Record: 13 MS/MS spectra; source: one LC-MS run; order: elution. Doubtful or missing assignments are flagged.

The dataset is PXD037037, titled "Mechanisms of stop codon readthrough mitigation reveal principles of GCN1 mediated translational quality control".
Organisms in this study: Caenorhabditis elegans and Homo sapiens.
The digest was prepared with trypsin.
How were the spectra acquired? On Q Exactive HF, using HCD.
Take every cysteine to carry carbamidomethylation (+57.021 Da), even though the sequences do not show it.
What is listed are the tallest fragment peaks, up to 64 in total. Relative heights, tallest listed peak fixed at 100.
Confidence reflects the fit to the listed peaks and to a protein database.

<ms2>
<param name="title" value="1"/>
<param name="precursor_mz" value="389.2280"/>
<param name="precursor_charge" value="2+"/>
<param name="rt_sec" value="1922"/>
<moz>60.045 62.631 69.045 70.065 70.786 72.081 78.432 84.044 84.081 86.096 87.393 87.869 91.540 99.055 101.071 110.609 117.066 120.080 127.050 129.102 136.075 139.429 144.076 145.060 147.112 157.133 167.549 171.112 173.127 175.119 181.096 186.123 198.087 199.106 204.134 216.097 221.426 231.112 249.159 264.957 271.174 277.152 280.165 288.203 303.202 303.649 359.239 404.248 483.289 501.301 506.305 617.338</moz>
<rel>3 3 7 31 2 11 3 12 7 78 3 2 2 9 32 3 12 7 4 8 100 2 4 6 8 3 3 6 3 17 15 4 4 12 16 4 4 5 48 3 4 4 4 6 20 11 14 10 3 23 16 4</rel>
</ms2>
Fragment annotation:
- 147.112: y1 +K
- 204.134: y2 +G
- 303.202: y3 +V
- 404.248: y4 +T
- 501.301: y5 +P
- 277.152: b2 +LY
- 129.102: y1-H2O
- 186.123: y2-H2O
- 483.289: y5-H2O
- 249.159: a2
- 171.112: PT-CO internal
- 181.096: PT-H2O internal
- 199.106: PT internal
- 70.065: Imm-P
- 72.081: Imm-V
- 84.081: Imm-K-NH3
- 86.096: Imm-L/I
- 136.075: Imm-Y
Assignment: LYPTVGK [98%]
PTMs: none
Calculated mass: 776.4432 Da
Error: -2.3 ppm
Protein's organism: Homo sapiens

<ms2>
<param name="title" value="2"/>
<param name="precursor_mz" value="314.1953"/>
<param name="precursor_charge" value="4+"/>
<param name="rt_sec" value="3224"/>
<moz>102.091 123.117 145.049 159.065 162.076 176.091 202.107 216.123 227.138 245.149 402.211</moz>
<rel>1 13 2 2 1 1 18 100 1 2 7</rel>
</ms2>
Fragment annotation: no ion series assigned
Assignment: unknown

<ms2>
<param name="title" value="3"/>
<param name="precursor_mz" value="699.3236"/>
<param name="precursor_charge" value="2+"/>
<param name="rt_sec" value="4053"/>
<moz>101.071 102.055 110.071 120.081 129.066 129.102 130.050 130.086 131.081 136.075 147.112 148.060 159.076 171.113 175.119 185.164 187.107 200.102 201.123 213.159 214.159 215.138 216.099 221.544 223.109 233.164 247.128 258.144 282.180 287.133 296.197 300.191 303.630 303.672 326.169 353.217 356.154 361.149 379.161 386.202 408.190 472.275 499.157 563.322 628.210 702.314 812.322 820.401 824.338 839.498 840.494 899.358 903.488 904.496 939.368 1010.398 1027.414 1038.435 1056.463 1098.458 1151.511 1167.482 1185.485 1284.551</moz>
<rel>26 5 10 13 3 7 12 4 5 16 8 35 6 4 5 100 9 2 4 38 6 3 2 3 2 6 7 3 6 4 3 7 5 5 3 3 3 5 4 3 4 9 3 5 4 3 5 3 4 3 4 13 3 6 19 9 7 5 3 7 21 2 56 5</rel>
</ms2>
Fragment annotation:
- 148.060: y1 +E
- 247.128: y2 +V
- 628.210: y5 +EDD[Cation:Na]
- 812.322: y7 +LA
- 899.358: y8 +S
- 1027.414: y9 +Q
- 1098.458: y10 +A
- 1185.485: y11 +S
- 1284.551: y12 +V
- 213.159: b2 +IV
- 300.191: b3 +S
- 1151.511: b11
- 130.050: y1-H2O
- 1010.398: y9-NH3
- 1167.482: y11-H2O
- 282.180: b3-H2O
- 353.217: b4-H2O
- 185.164: a2
- 131.081: SA-CO internal
- 159.076: SA internal
- 187.107: VS internal
- 200.102: AQ internal
- 201.123: SL internal
- 216.099: QS internal
- 258.144: VSA internal
- 287.133: SAQ internal
- 386.202: VSAQ internal
- 101.071: Imm-Q
- 102.055: Imm-E
Assignment: IVSAQSLAEDDVE with a sodium ion in place of a proton (+21.982 Da) (unlocalised) [90%]
Protein's organism: Homo sapiens

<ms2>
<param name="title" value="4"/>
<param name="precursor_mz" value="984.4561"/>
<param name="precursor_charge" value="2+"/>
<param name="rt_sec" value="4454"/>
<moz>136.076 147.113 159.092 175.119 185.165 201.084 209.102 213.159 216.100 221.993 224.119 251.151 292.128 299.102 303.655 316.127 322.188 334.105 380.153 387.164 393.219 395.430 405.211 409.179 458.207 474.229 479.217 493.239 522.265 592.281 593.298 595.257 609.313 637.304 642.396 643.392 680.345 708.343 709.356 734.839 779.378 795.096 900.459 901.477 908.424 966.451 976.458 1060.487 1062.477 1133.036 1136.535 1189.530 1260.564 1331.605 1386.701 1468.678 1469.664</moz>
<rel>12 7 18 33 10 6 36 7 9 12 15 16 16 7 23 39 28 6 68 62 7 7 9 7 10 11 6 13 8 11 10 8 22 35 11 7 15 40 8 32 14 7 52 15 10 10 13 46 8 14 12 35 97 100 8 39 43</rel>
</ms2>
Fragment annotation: no ion series assigned
Assignment: no peptide assigned

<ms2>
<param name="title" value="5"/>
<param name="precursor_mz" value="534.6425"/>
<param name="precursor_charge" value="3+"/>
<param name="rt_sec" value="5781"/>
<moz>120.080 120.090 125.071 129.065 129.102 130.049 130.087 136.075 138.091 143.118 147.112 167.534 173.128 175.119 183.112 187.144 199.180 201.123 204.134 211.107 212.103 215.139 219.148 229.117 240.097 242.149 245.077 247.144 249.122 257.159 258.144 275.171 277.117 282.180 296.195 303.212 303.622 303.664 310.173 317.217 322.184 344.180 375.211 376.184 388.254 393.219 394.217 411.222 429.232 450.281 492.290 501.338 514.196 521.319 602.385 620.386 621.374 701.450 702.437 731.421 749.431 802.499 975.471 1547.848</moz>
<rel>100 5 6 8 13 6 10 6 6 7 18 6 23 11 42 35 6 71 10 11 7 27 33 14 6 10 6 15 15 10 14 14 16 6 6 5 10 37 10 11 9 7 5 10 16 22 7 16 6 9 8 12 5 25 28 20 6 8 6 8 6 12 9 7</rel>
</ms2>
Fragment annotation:
- 147.112: y1 +K
- 275.171: y2 +Q
- 138.091: y2 2+
- 388.254: y3 +L
- 501.338: y4 +L
- 602.385: y5 +T
- 701.450: y6 +V
- 802.499: y7 +T
- 229.117: b2 +EV
- 429.232: b4 +VT
- 129.102: y1-H2O
- 130.087: y1-NH3
- 257.159: y2-H2O
- 258.144: y2-NH3
- 211.107: b2-H2O
- 310.173: b3-H2O
- 411.222: b4-H2O
- 201.123: a2
- 344.180: TLE internal
Assignment: EVVTLEQTVTLLQK with an M+1 precursor [99%]
PTMs: none
Calculated mass: 1599.9083 Da
Protein's organism: Homo sapiens

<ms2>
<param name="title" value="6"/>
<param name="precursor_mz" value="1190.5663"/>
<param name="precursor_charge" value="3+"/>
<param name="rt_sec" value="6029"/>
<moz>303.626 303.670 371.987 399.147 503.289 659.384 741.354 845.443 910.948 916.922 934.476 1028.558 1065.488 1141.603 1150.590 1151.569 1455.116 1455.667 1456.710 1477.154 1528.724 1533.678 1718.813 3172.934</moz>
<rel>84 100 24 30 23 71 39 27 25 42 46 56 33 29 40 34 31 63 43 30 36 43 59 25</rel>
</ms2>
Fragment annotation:
- 503.289: y4
- 659.384: y6 +VG
- 845.443: y8 +AD
- 1150.590: y11 +ASF
- 1718.813: y17
- 1477.154: y28 2+
- 1065.488: y30 3+ +QI
- 1455.667: b27 2+
- 1533.678: b29 2+ +VG
- 916.922: b16-H2O 2+
- 399.147: PGED internal
Assignment: VQFQIN[Deamidated]SHATEWSPSHPGEDAVASFADVGWVAK with an M+1 precursor [40%] or VQFQINSHATEWSPSHPGEDAVASFADVGWVAK with an M+2 precursor [20%]

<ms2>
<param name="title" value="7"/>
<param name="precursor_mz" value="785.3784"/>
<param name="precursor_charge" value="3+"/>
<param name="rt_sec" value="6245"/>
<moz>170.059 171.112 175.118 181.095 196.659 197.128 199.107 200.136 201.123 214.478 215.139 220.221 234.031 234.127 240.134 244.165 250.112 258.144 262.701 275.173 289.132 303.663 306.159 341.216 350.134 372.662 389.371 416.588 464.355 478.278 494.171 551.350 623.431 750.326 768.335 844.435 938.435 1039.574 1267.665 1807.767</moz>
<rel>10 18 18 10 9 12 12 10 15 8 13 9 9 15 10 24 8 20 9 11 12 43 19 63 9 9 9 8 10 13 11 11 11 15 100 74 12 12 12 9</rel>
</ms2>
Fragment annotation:
- 244.165: y2 +PK
- 341.216: y3 +P
- 171.112: y3 2+
- 551.350: y5 +PL
- 1039.574: y9
- 1267.665: y11 +DI
- 306.159: a2
- 350.134: AYD internal
Assignment: WFM[Oxidation]EEIAYDITSHYPLPPK with an M+1 precursor [80%]

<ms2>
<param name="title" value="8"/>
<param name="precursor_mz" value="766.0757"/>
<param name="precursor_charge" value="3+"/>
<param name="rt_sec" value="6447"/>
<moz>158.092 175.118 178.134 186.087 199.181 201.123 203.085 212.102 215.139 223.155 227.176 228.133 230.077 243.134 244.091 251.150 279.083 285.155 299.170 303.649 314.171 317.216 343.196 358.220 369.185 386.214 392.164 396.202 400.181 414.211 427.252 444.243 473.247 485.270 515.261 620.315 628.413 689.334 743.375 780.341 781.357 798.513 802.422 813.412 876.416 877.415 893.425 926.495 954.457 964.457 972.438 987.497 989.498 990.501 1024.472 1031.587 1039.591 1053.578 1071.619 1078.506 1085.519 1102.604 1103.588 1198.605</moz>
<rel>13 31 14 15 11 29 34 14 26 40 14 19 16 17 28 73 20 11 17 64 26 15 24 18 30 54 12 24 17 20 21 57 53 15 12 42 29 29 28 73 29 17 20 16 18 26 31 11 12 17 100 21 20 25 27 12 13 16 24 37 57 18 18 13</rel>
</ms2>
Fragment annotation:
- 175.118: y1 +R
- 989.498: y8
- 620.315: y10 2+ +HL
- 813.412: y14 2+
- 314.171: b3 +AIE
- 427.252: b4 +I
- 158.092: y1-NH3
- 1103.588: y19-H2O 2+
- 990.501: y8 M+1
Assignment: AIEIRSVETGHLDGVFMHKR with an M+1 precursor [50%]

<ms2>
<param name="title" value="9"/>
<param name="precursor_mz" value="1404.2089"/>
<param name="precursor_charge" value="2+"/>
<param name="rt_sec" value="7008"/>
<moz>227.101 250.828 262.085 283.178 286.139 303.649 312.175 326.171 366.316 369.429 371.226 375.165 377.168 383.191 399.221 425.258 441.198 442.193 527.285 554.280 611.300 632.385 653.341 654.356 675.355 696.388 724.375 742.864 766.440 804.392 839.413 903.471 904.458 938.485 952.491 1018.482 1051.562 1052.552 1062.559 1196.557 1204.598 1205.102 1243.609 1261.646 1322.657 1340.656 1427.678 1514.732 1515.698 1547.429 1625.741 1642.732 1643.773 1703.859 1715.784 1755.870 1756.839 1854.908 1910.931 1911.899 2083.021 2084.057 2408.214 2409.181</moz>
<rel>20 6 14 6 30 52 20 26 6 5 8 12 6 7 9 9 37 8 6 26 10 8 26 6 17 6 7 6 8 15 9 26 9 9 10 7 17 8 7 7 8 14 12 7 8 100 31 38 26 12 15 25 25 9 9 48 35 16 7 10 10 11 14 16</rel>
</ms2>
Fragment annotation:
- 312.175: y2 +HR
- 425.258: y3 +I
- 675.355: y5 +SY
- 804.392: y6 +E
- 903.471: y7 +V
- 1018.482: y8 +D
- 1243.609: y10 +PQ
- 1340.656: y11 +P
- 1427.678: y12 +S
- 1514.732: y13 +S
- 1643.773: y14 +Q[Deamidated]
- 1756.839: y15 +I
- 2084.057: y18 +DLV
- 2409.181: y21 +PEV
- 1205.102: y21 2+
- 1261.646: y22 2+ +I
- 286.139: b3 +GLD
- 399.221: b4 +I
- 724.375: b7 +PEV
- 839.413: b8 +D
- 952.491: b9 +L
- 1051.562: b10 +V
- 1322.657: y11-H2O
- 1625.741: y14-H2O
- 371.226: a4
- 696.388: a7
- 227.101: PE internal
- 326.171: DIP internal
- 441.198: PEVD internal
- 554.280: PEVDL internal
Assignment: GLDIPEVDLVIQ[Deamidated]SSPPQDVESYIHR [65%] or GLDIPEVDLVIQSSPPQDVESYIHR with an M+1 precursor [35%]
Protein's organism: Homo sapiens

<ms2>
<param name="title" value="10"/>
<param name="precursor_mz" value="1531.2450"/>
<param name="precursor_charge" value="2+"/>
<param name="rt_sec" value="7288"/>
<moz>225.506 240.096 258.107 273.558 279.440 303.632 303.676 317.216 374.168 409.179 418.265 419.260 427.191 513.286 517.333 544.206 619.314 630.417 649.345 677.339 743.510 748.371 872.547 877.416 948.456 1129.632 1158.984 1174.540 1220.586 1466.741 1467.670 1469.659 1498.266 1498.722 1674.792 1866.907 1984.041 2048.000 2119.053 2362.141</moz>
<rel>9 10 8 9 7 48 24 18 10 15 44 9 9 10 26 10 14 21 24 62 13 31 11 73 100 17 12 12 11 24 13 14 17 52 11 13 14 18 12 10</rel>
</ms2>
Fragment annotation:
- 317.216: y3 +GIK
- 418.265: y4 +T
- 517.333: y5 +V
- 630.417: y6 +L
- 743.510: y7 +I
- 872.547: y8 +E
- 1129.632: y10 +EQ
- 1466.741: y26 2+
- 427.191: b4-H2O
- 677.339: b6-H2O
- 748.371: b7-H2O
- 877.416: b8-H2O
- 948.456: b9-H2O
- 1174.540: b11-H2O
- 240.096: EQ-H2O internal
- 258.107: EQ internal
- 374.168: PEF internal
- 409.179: HAEA internal
- 619.314: PIHAEA internal
Assignment: Q[Deamidated]FAPIHAEAPEFMEM[Oxidation]SVEQEILVTGIK [65%] or QFAPIHAEAPEFM[Oxidation]EMSVEQEILVTGIK with an M+1 precursor [20%]
Protein's organism: Homo sapiens

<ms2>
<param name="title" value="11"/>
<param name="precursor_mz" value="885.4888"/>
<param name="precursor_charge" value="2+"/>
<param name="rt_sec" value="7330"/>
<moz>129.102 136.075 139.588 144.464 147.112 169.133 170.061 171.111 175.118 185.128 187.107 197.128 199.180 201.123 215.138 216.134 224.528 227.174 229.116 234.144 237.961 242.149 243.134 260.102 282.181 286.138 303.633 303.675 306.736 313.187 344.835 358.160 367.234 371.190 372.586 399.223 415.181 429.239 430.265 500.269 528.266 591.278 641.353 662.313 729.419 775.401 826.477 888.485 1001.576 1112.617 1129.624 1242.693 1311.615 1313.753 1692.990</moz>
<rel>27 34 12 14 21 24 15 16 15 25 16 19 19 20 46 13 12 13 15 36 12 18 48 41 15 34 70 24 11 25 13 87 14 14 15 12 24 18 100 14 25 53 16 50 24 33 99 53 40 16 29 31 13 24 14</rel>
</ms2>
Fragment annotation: no ion series assigned
Assignment: not identified

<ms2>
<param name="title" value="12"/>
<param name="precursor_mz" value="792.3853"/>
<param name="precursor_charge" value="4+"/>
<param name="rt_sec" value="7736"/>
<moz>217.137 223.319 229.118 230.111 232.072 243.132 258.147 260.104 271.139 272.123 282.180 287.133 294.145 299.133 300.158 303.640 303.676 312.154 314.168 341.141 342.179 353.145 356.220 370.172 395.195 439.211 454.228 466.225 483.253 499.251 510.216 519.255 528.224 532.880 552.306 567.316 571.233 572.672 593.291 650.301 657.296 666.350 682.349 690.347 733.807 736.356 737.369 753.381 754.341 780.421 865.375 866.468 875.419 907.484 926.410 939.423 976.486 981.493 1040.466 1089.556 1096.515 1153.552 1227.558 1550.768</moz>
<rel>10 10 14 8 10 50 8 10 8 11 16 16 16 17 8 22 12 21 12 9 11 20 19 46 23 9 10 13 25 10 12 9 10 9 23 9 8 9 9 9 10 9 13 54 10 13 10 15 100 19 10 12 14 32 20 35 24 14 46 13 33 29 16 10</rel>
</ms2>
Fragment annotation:
- 294.145: y2 +M[Oxidation]K
- 395.195: y3 +T
- 510.216: y4 +D
- 657.296: y5 +F
- 754.341: y6 +P
- 939.423: y8 +GQ
- 1040.466: y9 +T
- 1153.552: y10 +L
- 299.133: b3 +SNP
- 370.172: b4 +A
- 483.253: b5 +I
- 682.349: b7 +QA
- 753.381: b8 +A
- 866.468: b9 +I
- 981.493: b10 +D
- 593.291: y5-CH4SO
- 690.347: y6-CH4SO
- 865.375: y7-NH3
- 875.419: y8-CH4SO
- 1089.556: y10-CH4SO
- 353.145: b4-NH3
- 466.225: b5-NH3
- 736.356: b8-NH3
- 271.139: a3
- 229.118: ID internal
- 230.111: TAG internal
- 232.072: AC internal
- 260.104: CV internal
- 282.180: PAI internal
- 287.133: TGQ internal
Assignment: SNPAIQAAIDLTAGAAGGTACVLTGQPFDTM[Oxidation]K with an M+3 precursor [90%]
PTMs: oxidation on M31
Calculated mass: 3162.5325 Da
Protein's organism: Homo sapiens

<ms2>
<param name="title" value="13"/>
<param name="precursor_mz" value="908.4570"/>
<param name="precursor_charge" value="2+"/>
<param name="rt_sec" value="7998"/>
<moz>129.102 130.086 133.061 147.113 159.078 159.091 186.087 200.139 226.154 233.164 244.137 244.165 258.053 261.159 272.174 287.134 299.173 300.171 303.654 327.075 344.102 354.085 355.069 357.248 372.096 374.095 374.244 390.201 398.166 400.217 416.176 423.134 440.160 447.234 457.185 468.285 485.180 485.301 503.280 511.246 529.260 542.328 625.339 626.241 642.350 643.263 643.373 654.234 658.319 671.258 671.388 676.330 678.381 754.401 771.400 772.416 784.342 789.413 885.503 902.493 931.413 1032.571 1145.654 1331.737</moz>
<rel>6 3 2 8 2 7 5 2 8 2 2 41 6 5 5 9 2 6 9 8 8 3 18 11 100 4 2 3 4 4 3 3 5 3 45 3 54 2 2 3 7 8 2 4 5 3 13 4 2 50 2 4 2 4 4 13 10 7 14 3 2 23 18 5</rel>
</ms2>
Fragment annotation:
- 147.113: y1 +K
- 244.165: y2 +P
- 357.248: y3 +L
- 542.328: y5 +GQ
- 643.373: y6 +T
- 772.416: y7 +E
- 885.503: y8 +L
- 1032.571: y9 +F
- 1145.654: y10 +L
- 1331.737: y11 +W
- 258.053: b2 +CN[Ammonia-loss]
- 372.096: b3 +N
- 485.180: b4 +L
- 671.258: b5 +W
- 784.342: b6 +L
- 931.413: b7 +F
- 129.102: y1-H2O
- 130.086: y1-NH3
- 226.154: y2-H2O
- 468.285: y4-NH3
- 754.401: y7-H2O
- 354.085: b3-H2O
- 355.069: b3-NH3
- 654.234: b5-NH3
- 344.102: a3
- 457.185: a4
- 643.263: a5
- 159.078: TG internal
- 186.087: GQ internal
- 233.164: LF-CO internal
- 261.159: LF internal
- 272.174: LW-CO internal
- 287.134: TGQ internal
- 299.173: GQL internal
- 300.171: LW internal
- 374.244: LFL internal
- 390.201: FLE internal
- 400.217: TGQL internal
- 416.176: ETGQ internal
- 447.234: WLF internal
- 159.091: Imm-W
Assignment: CN[Ammonia-loss]NLWLFLETGQLPK [45%] or CNN[Ammonia-loss]LWLFLETGQLPK [25%]